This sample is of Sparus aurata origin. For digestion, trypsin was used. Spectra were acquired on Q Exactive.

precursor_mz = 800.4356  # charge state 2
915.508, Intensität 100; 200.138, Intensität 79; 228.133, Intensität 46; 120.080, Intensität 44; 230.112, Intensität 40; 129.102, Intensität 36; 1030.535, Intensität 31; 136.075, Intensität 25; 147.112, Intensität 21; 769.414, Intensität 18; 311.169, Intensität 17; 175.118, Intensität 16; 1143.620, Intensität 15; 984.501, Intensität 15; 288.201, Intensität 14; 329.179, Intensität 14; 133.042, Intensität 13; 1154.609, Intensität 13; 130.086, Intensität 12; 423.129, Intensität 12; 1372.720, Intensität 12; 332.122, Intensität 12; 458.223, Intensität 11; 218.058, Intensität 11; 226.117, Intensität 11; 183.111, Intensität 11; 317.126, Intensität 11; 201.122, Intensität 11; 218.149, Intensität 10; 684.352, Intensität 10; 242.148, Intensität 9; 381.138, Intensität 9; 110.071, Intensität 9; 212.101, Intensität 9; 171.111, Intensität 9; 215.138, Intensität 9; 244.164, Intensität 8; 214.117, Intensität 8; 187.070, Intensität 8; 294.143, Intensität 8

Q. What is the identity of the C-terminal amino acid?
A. K = lysine.

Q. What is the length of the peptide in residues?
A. It contains 15 residues.

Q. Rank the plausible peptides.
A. {"NITQLDPGSTLLEAK": "near certain"}

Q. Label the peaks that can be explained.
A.
147.11	y(1)
218.15	y(2)
915.51	y(9)
1030.54	y(10)
1143.62	y(11)
1372.72	y(13)
228.13	b(2)
329.18	b(3)
129.10	y(1)-H2O
130.09	y(1)-NH3
201.12	y(2)-NH3
311.17	b(3)-H2O
200.14	a(2)
212.10	internal TQ-H2O
215.14	internal IT
230.11	internal TQ
242.15	internal QL
458.22	internal TQLD

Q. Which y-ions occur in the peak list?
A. y1, y2, y9, y10, y11 and y13.

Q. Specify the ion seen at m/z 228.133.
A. The ion at m/z 228.133 is b(2), corresponding to the first 2 residues (NI), charge 1+.

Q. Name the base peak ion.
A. The ion observed at m/z 915.508 is y(9). It represents the last 9 residues (PGSTLLEAK), charge 1+.